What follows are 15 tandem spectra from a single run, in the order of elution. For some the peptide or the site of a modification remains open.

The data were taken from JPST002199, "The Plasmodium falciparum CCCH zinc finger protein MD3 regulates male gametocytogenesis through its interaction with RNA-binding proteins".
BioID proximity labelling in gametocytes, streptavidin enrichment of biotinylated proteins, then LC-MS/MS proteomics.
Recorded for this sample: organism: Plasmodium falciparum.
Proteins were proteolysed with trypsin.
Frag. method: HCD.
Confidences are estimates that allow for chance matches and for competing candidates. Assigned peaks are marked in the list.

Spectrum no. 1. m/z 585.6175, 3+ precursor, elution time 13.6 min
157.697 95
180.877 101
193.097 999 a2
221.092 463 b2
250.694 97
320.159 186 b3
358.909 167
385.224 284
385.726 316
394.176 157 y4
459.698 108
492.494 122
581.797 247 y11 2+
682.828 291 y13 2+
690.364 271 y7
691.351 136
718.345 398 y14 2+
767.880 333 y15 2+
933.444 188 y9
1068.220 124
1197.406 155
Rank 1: GYVASDTKNEPAKGCSK (high, 90%)
Mods: none
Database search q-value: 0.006
Precursor neutral mass: 1753.831 Da

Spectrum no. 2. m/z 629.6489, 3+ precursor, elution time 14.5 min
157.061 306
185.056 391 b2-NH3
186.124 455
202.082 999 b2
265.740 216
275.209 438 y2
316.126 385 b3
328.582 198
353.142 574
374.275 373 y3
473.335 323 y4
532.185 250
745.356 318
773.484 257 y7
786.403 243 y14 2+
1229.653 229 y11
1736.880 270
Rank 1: SNNVENNNNNNSVVVKK (high, 90%)
Mods: none
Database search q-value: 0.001
Precursor neutral mass: 1885.925 Da

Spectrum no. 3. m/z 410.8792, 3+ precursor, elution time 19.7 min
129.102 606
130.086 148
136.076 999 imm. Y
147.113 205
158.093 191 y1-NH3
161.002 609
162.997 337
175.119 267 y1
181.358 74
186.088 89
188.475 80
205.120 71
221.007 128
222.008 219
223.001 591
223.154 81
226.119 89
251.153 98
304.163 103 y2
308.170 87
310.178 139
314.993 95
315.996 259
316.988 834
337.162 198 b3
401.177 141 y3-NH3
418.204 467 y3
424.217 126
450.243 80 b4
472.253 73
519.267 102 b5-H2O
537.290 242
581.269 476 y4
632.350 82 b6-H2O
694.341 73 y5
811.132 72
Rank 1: AQHISIYNER (very high, 99%)
Mods: none
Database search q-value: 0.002
Precursor neutral mass: 1229.616 Da

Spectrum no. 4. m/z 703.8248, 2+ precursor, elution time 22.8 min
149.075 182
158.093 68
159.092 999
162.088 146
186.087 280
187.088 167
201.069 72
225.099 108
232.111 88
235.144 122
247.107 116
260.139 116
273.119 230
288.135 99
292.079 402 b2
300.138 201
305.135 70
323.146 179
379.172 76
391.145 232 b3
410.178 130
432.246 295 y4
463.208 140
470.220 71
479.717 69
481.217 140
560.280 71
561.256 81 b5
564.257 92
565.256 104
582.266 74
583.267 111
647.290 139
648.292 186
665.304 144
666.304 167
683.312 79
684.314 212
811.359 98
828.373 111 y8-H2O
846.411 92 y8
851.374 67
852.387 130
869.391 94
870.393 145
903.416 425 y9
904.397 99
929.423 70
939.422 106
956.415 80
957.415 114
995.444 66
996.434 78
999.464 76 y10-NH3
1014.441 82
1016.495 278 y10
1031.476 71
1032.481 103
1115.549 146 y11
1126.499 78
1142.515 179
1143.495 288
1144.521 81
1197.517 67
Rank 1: MC[Carbamidomethyl]VLGGNENPSTK (moderate, 70%); else none of these (very low, 30%)
Precursor neutral mass: 1405.635 Da

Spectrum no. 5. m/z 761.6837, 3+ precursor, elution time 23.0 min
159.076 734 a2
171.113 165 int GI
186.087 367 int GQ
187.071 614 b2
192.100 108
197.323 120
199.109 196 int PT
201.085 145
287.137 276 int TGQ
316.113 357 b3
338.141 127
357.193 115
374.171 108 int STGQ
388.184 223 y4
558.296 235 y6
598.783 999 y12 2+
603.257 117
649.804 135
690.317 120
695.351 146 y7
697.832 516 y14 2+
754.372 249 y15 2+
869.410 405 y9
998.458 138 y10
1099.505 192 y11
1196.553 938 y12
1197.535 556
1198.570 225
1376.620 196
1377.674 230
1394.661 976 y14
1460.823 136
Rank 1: DAESSTGQIPTPTESSHGISD[Dehydrated]GK (moderate, 70%); else DAESSTGQIPTPTESSHGIS[Dehydrated]DGK (very low, 20%)
Precursor neutral mass: 2282.029 Da

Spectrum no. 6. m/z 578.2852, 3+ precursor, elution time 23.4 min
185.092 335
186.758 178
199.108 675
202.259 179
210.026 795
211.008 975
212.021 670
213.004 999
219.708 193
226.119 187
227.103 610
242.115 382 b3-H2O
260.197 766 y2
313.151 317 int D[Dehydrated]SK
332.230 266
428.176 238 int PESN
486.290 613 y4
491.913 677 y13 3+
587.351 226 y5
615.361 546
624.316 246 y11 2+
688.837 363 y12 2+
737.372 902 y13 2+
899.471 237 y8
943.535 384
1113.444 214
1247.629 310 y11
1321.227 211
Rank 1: GTTPESNFD[Dehydrated]SKTPEIK (very low, 25%); else GTTPESNFDS[Dehydrated]KTPEIK (very low, 10%); else none of these (moderate, 65%)
Precursor neutral mass: 1731.834 Da

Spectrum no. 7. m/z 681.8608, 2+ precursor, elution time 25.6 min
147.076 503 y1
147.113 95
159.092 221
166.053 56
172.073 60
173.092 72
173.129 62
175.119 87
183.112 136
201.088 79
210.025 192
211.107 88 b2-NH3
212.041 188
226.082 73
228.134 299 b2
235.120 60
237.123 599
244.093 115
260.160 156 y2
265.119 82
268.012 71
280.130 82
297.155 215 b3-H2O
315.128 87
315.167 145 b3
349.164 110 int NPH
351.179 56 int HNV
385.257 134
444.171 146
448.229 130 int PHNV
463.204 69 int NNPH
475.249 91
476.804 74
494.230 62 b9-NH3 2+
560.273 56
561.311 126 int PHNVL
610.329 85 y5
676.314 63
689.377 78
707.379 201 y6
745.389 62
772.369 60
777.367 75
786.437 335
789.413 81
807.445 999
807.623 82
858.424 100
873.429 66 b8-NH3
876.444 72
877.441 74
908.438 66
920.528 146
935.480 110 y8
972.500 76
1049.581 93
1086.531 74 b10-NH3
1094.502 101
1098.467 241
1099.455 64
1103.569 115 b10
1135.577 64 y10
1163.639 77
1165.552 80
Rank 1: LNSLNNPHNVLQ (very high, 99%)
Mods: none
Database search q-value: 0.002
Precursor neutral mass: 1361.707 Da

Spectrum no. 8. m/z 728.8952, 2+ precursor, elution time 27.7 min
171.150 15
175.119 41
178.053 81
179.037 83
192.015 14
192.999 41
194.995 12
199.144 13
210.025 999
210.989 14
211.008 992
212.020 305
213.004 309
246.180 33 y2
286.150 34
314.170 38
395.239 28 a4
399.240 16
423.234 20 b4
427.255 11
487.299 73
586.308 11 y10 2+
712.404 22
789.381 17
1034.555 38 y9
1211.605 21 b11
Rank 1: ATLHPTQTVFDVK (low, 50%); else none of these (low, 50%)
Precursor neutral mass: 1455.776 Da

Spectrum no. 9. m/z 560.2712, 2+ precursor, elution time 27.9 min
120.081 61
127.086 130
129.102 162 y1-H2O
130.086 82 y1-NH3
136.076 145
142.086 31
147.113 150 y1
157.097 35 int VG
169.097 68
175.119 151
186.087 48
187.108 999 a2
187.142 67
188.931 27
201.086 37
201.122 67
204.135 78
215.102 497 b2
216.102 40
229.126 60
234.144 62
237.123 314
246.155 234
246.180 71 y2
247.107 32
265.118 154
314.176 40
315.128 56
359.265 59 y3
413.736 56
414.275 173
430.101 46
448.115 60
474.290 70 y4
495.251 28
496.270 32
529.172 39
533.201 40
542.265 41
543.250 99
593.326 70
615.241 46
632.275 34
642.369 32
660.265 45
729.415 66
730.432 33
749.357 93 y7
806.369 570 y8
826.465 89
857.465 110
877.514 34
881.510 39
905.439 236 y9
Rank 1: DVVGGCDDLVK (very high, 99%)
Mods: none
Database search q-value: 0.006
Precursor neutral mass: 1118.528 Da

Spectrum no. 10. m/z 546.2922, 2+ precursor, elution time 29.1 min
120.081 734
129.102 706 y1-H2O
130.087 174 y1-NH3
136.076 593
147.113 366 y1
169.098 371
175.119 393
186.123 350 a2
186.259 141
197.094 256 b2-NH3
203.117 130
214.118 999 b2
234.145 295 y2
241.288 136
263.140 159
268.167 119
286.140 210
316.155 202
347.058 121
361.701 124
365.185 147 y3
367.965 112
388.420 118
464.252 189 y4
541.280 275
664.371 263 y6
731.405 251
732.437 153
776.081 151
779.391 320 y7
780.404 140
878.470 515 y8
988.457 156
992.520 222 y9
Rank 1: VNVDSIVMSK (very high, 99%)
Mods: none
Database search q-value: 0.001
Precursor neutral mass: 1090.570 Da

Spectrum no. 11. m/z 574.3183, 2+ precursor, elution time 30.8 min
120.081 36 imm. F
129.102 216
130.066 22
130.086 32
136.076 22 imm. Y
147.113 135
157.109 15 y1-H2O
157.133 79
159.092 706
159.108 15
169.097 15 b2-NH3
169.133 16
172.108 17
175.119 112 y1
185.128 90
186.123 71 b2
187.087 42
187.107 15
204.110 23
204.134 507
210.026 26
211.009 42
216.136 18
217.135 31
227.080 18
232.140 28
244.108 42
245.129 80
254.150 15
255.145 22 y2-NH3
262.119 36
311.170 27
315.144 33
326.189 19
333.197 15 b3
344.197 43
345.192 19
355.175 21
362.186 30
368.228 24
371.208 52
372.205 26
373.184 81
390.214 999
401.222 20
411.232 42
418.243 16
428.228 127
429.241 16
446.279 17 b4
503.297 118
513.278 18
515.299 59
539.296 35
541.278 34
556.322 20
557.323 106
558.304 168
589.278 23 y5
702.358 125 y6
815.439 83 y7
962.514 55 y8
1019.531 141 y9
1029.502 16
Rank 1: KGFILD[Dehydrated]GYPR (low, 40%); else none of these (low, 60%)
Precursor neutral mass: 1146.622 Da

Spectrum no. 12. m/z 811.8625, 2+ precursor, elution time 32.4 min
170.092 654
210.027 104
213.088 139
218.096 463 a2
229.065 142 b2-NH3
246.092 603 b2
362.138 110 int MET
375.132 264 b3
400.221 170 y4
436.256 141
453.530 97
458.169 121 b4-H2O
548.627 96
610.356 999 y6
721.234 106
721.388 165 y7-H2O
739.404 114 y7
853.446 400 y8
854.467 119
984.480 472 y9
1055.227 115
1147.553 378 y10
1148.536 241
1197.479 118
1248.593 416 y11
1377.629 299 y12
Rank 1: NMETYMNEPID[Dehydrated]GVK (high, 85%); else none of these (very low, 15%)
Mods: dehydration on D11
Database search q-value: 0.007
Precursor neutral mass: 1621.710 Da

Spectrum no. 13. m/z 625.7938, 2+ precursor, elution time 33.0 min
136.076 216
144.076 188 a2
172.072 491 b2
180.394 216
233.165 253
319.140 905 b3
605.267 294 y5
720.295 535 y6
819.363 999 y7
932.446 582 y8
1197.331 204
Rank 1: NGFIVDD[Dehydrated]GEFR (moderate, 70%); else NGFIVDDGE[Dehydrated]FR (very low, 10%); else none of these (very low, 20%)
Precursor neutral mass: 1249.573 Da

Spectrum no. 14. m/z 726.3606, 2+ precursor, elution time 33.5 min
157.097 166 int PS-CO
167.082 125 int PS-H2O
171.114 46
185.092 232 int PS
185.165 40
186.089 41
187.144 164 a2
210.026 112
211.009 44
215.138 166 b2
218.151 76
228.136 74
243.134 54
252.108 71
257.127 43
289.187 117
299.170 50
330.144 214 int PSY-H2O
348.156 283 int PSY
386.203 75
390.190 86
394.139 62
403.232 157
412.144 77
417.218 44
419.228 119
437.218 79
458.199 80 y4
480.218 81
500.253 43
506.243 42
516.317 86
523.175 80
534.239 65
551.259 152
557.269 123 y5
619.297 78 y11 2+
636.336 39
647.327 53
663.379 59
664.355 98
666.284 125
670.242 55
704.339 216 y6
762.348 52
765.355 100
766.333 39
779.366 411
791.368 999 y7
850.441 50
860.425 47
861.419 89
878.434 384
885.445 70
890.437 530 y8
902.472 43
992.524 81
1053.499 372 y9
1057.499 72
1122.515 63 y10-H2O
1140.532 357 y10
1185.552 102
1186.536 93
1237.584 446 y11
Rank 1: ITPSYVSFVD[Dehydrated]GER (moderate, 70%); else ITPSYVSFVDGE[Dehydrated]R (very low, 15%); else none of these (very low, 15%)
Precursor neutral mass: 1450.707 Da

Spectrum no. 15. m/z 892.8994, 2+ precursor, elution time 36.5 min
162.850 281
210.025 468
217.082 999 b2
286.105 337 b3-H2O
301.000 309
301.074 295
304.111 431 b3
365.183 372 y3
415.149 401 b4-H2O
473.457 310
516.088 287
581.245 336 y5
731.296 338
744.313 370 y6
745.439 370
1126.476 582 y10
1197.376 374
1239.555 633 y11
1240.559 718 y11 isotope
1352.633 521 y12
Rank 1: TDSEILD[Dehydrated]GLDYSEMSK (very low, 20%); else TDSEILDGLD[Dehydrated]YSEMSK (very low, 20%); else none of these (low, 60%)
Precursor neutral mass: 1783.784 Da